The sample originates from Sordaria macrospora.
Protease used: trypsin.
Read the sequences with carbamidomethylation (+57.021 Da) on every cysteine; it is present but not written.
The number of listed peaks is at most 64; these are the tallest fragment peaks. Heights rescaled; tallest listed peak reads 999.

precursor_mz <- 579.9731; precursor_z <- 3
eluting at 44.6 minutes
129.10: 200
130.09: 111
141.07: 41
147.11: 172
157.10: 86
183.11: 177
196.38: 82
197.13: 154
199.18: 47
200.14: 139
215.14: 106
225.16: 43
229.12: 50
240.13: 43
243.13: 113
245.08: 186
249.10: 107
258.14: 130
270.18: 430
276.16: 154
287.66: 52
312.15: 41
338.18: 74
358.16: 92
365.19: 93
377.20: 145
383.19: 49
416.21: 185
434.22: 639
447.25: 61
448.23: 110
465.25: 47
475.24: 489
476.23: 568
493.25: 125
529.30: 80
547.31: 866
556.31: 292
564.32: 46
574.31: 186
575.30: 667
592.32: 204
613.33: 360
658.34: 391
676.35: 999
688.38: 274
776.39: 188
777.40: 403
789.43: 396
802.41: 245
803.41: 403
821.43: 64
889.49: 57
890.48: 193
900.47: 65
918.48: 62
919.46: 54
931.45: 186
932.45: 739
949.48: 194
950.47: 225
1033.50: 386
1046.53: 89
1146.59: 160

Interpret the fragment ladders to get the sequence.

Neutral precursor mass: 1736.897 Da, from m/z 579.9731 at charge 3+.

The y series is read from the C-terminus and starts from water plus a proton (19.018):
y1 147.11: +128.09 = K
y2 276.16: +129.05 = E
y3 377.20: +101.04 = T
y4 434.22: +57.02 = G
y5 547.31: +113.09 = L/I
y6 676.35: +129.04 = E
y7 789.43: +113.08 = L/I
y8 918.48: +129.05 = E
y9 1033.50: +115.02 = D
y10 1146.59: +113.09 = L/I
Step from the last y ion to MH+: 591.31 = a stretch of undetermined residues

We read the b series from the N-terminus, starting from a proton (1.007):
b ion 493.25: +492.24 = a stretch of undetermined residues
b ion 592.32: +99.07 = V
b ion 949.48: +357.16 = a stretch of undetermined residues

Result: [492.24]VLDELELGTEK, incomplete where a mass is shown. L stands for leucine or isoleucine, which have the same mass.

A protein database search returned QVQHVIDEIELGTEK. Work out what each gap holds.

492.24 Da is QVQH, whose residues add up to 492.244.
Its calculated mass is 1736.894 Da, and the precursor gives 1736.897.

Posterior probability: 99%
Ions assigned:
mz,ion
129.10,y1-H2O
130.09,y1-NH3
147.11,y1
200.14,a2
215.14,internal EI-CO
229.12,internal ID
243.13,internal EI
245.08,internal DE
258.14,y2-H2O
276.16,y2
287.66,b5-H2O++
338.18,b3-H2O
358.16,internal IDE
377.20,y3
416.21,y4-H2O
434.22,y4
465.25,internal HVID
475.24,b8++
476.23,b4-NH3
493.25,b4
529.30,y5-H2O
547.31,y5
564.32,a5
574.31,b5-H2O
575.30,b5-NH3
592.32,b5
658.34,y6-H2O
676.35,y6
688.38,b6-NH3
789.43,y7
802.41,b7-H2O
803.41,b7-NH3
900.47,y8-H2O
918.48,y8
931.45,b8-H2O
932.45,b8-NH3
949.48,b8
1033.50,y9
1146.59,y10